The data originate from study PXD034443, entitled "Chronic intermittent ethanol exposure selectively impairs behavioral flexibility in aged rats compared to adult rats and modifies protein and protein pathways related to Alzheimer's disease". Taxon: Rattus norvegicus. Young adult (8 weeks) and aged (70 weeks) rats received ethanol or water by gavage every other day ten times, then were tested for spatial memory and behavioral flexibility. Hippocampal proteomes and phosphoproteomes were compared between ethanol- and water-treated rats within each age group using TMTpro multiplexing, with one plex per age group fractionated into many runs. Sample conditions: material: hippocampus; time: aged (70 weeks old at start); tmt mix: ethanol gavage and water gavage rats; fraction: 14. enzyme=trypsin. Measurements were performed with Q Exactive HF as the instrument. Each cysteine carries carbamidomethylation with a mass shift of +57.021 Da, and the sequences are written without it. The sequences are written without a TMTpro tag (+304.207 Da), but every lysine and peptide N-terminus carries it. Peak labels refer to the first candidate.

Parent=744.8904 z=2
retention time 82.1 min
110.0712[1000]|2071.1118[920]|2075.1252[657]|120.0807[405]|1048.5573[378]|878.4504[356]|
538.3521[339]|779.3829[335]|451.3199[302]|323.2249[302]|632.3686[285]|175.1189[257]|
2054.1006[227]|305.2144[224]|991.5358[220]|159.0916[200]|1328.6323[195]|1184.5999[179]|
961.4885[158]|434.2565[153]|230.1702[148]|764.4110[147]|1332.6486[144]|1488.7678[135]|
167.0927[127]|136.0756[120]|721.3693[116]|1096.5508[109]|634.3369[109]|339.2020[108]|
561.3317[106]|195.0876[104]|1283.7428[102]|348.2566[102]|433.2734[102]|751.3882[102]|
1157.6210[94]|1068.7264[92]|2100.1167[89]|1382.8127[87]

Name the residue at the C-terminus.
Valine, i.e. V.

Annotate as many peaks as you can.
110.0712  imm. H
159.0916  imm. W
305.2144  tag ion
433.2734  b1
751.3882  a3
779.3829  b3
878.4504  b4
991.5358  b5
1048.5573  b6
1488.7678  p

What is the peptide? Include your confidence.
QCWVLGHWV
Confidence: 0.95
Runners-up: none found

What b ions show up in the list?
b1, b3, b4, b5 and b6.

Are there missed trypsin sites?
It has none.

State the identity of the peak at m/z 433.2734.
mz=433.2734; ion=b1; description=the first residue (Q), charge 1+